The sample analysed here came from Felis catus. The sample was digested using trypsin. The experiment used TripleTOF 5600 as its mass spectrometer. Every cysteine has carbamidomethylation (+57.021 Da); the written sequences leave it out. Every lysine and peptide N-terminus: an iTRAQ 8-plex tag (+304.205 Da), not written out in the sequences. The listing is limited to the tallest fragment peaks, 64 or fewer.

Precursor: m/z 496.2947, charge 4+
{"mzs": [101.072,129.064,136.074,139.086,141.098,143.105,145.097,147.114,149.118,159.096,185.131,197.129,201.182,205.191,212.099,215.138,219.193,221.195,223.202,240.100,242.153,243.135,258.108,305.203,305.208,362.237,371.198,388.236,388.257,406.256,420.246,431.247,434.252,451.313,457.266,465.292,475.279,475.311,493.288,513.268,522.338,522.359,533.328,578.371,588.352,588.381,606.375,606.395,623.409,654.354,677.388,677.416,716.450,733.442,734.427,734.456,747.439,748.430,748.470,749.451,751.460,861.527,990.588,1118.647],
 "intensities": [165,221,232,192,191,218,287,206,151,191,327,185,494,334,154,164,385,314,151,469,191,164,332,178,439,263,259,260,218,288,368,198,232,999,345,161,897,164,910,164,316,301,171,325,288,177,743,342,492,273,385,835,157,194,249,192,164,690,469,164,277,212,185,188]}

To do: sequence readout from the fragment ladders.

Precursor: m/z 496.2947; charge: 4+; neutral mass: 1981.150 Da.

y ladder, read from the C-terminal end, beginning with water plus a proton (19.018):
y1 451.313: +432.295 = K(+304.21)
y2 522.359: +71.046 = A
y3 623.409: +101.050 = T
y4 751.460: +128.051 = Q
From the last y ion to the intact peptide (MH+): 1230.70 = a gap of unknown composition

Stepping through the b ions from the N-terminus, beginning from a proton (1.007):
b1 406.256: +405.249 = T with the terminal +304.21
b2 493.288: +87.032 = S
b3 606.375: +113.087 = L/I
b4 677.416: +71.041 = A
b6 861.527: +184.111 = a gap that may be A + L/I (this step gives no order)
b7 990.588: +129.061 = E
b8 1118.647: +128.059 = Q

b 1118.647 plus y 751.460 differs from the neutral mass plus two protons by 113.06 = L/I

Result: TSLA(184.111 Da)EQLQTAK, incomplete where a mass is shown. Any L could be I.

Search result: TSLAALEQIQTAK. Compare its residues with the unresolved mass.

184.111: AL, 184.121 by calculation
The peptide's calculated mass is 1981.167 Da.

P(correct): 0.99
Annotated peaks: y1 = 451.313, y2 = 522.359, y3 = 623.409, y4 = 751.460, b1 = 406.256, b2 = 493.288, b3 = 606.375, b4 = 677.416, b6 = 861.527, b7 = 990.588, b8 = 1118.647, y4-H2O = 733.442, y4-NH3 = 734.427, b2-H2O = 475.279, a2 = 465.292, a3 = 578.371, imm(Q) = 101.072